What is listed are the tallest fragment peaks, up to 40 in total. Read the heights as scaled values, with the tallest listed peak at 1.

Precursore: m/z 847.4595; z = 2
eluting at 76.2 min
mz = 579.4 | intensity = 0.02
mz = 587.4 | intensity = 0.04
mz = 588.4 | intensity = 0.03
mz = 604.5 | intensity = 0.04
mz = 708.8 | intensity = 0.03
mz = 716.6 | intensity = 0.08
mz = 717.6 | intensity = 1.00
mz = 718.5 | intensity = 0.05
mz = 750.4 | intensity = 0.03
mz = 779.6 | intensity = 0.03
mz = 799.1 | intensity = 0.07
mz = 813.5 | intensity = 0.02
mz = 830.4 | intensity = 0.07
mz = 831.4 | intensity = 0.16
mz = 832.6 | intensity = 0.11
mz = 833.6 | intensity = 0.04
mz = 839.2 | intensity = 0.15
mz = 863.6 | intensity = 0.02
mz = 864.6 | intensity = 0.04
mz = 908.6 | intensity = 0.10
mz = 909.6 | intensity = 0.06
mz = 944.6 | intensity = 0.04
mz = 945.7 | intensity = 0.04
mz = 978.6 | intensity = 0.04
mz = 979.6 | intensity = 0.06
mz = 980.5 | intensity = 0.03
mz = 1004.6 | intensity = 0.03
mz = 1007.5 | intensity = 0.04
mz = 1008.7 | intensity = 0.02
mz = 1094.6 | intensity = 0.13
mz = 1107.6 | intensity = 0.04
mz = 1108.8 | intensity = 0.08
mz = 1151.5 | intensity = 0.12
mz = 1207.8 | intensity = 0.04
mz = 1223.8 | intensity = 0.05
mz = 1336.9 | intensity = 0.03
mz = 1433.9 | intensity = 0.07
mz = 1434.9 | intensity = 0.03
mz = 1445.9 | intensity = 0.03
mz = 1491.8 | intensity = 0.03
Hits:
1) KTEIDYIN(deam)GAVATLGK, 0.70
Precursor neutral mass: 1692.904 Da
Peaks accounted for:
ion	m/z
y9	831.4
y9 iso1	832.6
y8	716.6
b8	978.6
y10	944.6
y11	1107.6
b5	587.4
b6	750.4
y9-H2O	813.5
b7	863.6

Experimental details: The sample was taken from Staphylococcus aureus subsp. aureus str. Newman. Experimental condition: strain: Newman; material: cells; medium: chemically defined medium without methionine; treatment: methionine addition after methionine deprivation; dose: 10 mM methionine; time: 240 min after methionine addition; method: Orbitrap Elite, label-free. Peptides were produced with trypsin as the protease. Peptides were fragmented with CID. Expect fragment mass errors of up to 0.5 m/z.